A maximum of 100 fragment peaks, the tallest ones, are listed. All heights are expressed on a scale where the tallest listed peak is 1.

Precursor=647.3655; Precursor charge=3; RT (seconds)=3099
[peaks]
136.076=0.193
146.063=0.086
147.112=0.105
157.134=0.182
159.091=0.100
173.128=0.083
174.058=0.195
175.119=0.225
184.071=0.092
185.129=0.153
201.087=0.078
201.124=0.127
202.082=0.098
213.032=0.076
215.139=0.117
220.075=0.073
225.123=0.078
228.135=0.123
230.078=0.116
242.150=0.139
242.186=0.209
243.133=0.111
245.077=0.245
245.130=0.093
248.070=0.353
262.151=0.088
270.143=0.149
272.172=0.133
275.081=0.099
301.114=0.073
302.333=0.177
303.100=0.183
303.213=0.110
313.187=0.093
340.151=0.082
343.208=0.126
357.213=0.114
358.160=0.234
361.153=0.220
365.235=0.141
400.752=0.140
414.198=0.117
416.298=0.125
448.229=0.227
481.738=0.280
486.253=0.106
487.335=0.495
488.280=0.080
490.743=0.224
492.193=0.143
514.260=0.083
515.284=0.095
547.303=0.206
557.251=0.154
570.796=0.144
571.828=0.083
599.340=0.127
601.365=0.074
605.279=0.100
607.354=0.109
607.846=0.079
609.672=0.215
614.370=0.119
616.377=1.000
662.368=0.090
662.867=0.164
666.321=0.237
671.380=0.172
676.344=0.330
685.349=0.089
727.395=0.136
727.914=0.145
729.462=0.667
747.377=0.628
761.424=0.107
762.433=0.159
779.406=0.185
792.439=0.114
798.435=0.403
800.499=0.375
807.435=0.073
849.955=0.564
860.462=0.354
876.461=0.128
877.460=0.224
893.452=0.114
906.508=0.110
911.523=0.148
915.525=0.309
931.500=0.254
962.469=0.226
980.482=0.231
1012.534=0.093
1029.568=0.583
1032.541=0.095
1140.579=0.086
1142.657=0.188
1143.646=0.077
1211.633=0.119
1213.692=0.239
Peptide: LKDELQALNDALEALRK, high
Precursor error: +0.4 ppm; Matched intensity: 55%; Bond coverage: 16 of 16; Measured neutral mass: 1939.075 Da
Annotated peaks: 147.112: y1, 157.134: AL-CO internal, 185.129: AL internal, 201.087: EA internal, 202.082: ND-CO internal, 215.139: EL-CO internal, 225.123: EL-H2O internal, 228.135: LN internal, 230.078: ND internal, 242.150: LQ internal, 242.186: b2, 243.133: EL internal, 245.077: DE internal, 301.114: NDA internal, 303.213: y2, 313.187: LQA internal, 340.151: DEL-H2O internal, 357.213: b3, 358.160: DEL internal, 365.235: y6++, 400.752: y7++, 414.198: ALND internal, 416.298: y3, 486.253: b4, 487.335: y4, 515.284: y9++, 570.796: b10++, 571.828: y10++, 599.340: b5, 607.354: y11++, 609.672: y16+++, 616.377: y5, 662.368: y12-H2O++, 662.867: b12++, 671.380: y12++, 727.395: b6, 727.914: y13++, 729.462: y6, 792.439: y14++, 798.435: b7, 800.499: y7, 849.955: y15++, 911.523: b8, 915.525: y8, 1012.534: y9-NH3, 1029.568: y9, 1140.579: b10, 1142.657: y10, 1211.633: b11, 1213.692: y11

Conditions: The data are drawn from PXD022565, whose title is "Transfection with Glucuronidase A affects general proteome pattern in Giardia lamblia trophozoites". Sampled organism(s): Giardia duodenalis assemblage B. Conditions of this sample: strain: WBC6; material: trophozoites; genotype: wild type (untransfected); medium: modified TYI-S-33. Protease for the digest: trypsin. The fragmentation method was HCD, and the measurements were made on Q Exactive HF.